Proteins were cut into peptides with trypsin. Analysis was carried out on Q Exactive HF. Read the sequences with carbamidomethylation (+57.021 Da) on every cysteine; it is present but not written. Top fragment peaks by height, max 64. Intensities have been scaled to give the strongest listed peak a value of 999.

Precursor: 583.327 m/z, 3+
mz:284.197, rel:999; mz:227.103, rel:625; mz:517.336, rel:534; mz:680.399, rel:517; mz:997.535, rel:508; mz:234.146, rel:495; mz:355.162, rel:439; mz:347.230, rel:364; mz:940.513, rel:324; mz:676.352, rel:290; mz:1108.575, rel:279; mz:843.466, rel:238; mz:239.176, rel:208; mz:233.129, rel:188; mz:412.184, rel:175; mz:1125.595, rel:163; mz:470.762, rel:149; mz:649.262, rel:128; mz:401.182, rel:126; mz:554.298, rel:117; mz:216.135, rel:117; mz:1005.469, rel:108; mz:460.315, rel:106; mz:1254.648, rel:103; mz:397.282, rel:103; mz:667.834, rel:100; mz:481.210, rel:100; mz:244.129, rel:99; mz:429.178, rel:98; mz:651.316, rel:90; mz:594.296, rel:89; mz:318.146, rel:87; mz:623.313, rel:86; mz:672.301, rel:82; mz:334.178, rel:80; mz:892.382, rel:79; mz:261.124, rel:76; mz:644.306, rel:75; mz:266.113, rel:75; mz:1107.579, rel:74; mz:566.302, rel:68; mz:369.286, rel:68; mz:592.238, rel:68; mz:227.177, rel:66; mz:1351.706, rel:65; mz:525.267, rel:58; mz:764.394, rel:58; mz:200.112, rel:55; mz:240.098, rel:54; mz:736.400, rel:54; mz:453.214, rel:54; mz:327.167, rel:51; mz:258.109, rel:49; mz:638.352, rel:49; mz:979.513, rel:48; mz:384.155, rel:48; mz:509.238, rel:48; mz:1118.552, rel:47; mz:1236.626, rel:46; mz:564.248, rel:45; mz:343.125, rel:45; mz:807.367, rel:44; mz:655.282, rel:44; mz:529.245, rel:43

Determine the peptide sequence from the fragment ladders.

The 3+ precursor ion, m/z 583.327, has neutral mass 1746.959 Da.

Series: y; read from: C-terminus; start: water plus a proton (19.018):
y2 234.146: +215.128 = a mass that would fit K + S
y3 347.230: +113.084 = L/I
y4 460.315: +113.085 = L/I
y5 517.336: +57.021 = G
y6 680.399: +163.063 = Y
y7 843.466: +163.067 = Y
y8 940.513: +97.047 = P
y9 997.535: +57.022 = G
y10 1125.595: +128.060 = Q
y11 1254.648: +129.053 = E
y12 1351.706: +97.058 = P
Remaining mass between the last y ion and MH+: 396.26 = a gap, left open

b series read N-terminus first; origin at a proton (1.007):
b 284.197: +283.190 = a gap, left open
b 397.282: +113.085 = L/I

Partial sequence: [283.190]LPEQGPYYGLL[215.128]. L stands for leucine or isoleucine, which have the same mass.

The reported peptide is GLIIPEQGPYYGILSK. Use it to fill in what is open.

The gap of 283.190 is GLI, calculated 283.190.
The gap of 215.128 is SK, calculated 215.127.
Whole peptide: calculated 1746.956 Da, measured 1746.959.

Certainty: 99%
What each peak is: {"y2": 234.146, "y3": 347.230, "y4": 460.315, "y5": 517.336, "y6": 680.399, "y7": 843.466, "y8": 940.513, "y8²⁺": 470.762, "y9": 997.535, "y10": 1125.595, "y11": 1254.648, "y12": 1351.706, "y12²⁺": 676.352, "b3": 284.197, "b4": 397.282, "y2-H2O": 216.135, "y10-H2O": 1107.579, "y10-NH3": 1108.575, "y10-H2O²⁺": 554.298, "y11-H2O": 1236.626, "y12-NH3²⁺": 667.834, "a4": 369.286, "int. PE": 227.103, "int. LI": 227.177, "int. PY-CO": 233.129, "int. EQ-H2O": 240.098, "int. EQ": 258.109, "int. PY": 261.124, "int. GPY": 318.146, "int. YGI": 334.178, "int. PEQ": 355.162, "int. YYG": 384.155, "int. PEQG": 412.184, "int. GPYY": 481.210, "int. PEQGP": 509.238, "int. PYYGI": 594.296, "int. PEQGPY": 672.301}